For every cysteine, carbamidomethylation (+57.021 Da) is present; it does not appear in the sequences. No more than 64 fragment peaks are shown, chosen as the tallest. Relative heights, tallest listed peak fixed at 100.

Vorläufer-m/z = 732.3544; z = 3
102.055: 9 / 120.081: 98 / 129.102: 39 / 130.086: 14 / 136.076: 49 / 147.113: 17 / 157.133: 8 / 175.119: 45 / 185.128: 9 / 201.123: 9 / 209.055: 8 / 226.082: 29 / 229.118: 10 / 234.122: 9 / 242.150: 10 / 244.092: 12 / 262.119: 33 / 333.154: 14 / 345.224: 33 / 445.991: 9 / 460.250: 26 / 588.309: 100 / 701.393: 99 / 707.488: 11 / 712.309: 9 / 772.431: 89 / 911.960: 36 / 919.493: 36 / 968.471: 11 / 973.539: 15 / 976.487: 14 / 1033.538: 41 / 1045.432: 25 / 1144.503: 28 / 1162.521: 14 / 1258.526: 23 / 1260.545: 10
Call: ENESNFRDAVNFAIQDAVR (prob. 0.99)
Modifications: none
Precursor mass error: +0.5 ppm
Share of listed intensity explained: 79%
Bond coverage: 10 of 18
Source protein: Extracellular solute-binding protein, family 3 (NAMH_0588, B9L8P6)
Residues: 217-235
Order not shown by the fragments: E1-N2, S4-V10, A17-V18
Interpreted peaks: 175.119 = y1+ | 345.224 = y3+ | 460.250 = y4+ | 588.309 = y5+ | 701.393 = y6+ | 772.431 = y7+ | 919.493 = y8+ | 1033.538 = y9+ | 911.960 = y16++ | 976.487 = y17++ | 244.092 = b2+ | 1162.521 = b10+ | 712.309 = b12++ | 226.082 = b2-H2O+ | 1045.432 = b9-H2O+ | 1144.503 = b10-H2O+ | 102.055 = a1+ | 157.133 = int AI-CO | 185.128 = int AI | 234.122 = int NF-CO | 242.150 = int IQ | 262.119 = int NF | 333.154 = int NFA | 120.081 = immonium F

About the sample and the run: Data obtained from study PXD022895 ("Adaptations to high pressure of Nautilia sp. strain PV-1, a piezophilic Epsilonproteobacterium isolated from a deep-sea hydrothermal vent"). Sample from Nautilia sp. PV-1. The sample: strain: PV-1; material: cells; genome: NZ_CP026530. enzyme=trypsin. Instrument | Q Exactive HF.